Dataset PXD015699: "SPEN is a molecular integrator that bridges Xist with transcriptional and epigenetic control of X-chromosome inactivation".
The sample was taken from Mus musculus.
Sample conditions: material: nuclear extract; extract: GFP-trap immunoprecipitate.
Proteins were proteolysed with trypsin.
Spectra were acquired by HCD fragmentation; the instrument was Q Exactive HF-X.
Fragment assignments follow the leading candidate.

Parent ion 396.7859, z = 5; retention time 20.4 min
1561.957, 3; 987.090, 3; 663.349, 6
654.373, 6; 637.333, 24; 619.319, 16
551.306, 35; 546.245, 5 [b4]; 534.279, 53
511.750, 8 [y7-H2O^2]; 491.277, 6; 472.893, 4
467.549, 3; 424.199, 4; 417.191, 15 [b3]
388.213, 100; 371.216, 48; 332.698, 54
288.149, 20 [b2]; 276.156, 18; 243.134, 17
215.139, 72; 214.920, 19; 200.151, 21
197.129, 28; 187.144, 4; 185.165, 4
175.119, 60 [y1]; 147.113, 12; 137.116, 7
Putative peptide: RMEEEQHHWDDRRR, probability 0.90
Mods: none
Formula: C80H122N32O26S
Precursor mass error: +0.1 ppm
Bond coverage: 4 of 13
Source protein: Zinc finger RNA-binding protein (Zfr, O88532)
Position in protein: 670-683
Taxon: Mus musculus
Precursor neutral mass: 1978.893 Da